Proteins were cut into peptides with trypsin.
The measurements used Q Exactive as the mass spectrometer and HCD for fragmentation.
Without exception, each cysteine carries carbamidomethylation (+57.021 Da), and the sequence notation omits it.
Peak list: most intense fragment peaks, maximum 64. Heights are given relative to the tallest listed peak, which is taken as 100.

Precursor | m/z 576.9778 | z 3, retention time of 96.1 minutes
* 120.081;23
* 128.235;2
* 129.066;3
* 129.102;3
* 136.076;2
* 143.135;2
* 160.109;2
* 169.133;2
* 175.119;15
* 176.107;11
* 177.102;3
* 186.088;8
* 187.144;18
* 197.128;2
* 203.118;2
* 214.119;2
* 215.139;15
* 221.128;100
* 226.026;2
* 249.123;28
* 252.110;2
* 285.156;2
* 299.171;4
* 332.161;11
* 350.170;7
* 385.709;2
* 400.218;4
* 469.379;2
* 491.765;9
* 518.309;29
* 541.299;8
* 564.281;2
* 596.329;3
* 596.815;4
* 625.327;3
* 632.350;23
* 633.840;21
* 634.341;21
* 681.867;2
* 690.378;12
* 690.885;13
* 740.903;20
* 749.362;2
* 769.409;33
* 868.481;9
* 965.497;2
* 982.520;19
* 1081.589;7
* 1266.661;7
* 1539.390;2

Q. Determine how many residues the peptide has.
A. 15 amino acid residues.

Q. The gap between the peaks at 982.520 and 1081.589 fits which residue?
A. gap=99.069; residue=valine (V); residue mass=99.068

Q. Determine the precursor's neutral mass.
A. 1727.912 Da, which is the difference m/z − 1.00728 multiplied by 3.

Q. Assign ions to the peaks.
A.
m/z 175.119: y1 +R
m/z 518.309: y4 +PFV
m/z 632.350: y5 +N
m/z 769.409: y6 +H
m/z 868.481: y7 +V
m/z 982.520: y8 +N
m/z 491.765: y8++
m/z 1081.589: y9 +V
m/z 541.299: y9++
m/z 1266.661: y11 +GQ
m/z 633.840: y11++
m/z 690.378: y12++ +L
m/z 740.903: y13++ +T
m/z 249.123: b2 +TF
m/z 350.170: b3 +T
m/z 965.497: y8-NH3
m/z 596.815: y10-NH3++
m/z 625.327: y11-NH3++
m/z 681.867: y12-NH3++
m/z 332.161: b3-H2O
m/z 221.128: a2
m/z 186.088: int(GQ)
m/z 187.144: int(TL-CO)
m/z 197.128: int(TL-H2O)
m/z 214.119: int(VN)
m/z 215.139: int(TL)
m/z 252.110: int(HN)
m/z 285.156: int(GQV)
m/z 299.171: int(LGQ)
m/z 400.218: int(TLGQ)
m/z 120.081: F immonium
m/z 634.341: y11++ isotope
m/z 690.885: y12++ isotope

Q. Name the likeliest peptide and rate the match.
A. TFTLGQVNVHNPFVR (0.99)

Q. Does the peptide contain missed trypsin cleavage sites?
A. There are none.

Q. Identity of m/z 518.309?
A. Peak m/z 518.309 -> y4: the last 4 residues (PFVR), charge 1+.

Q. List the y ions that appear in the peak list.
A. y1, y4, y5, y6, y7, y8, y9, y11, y12 and y13.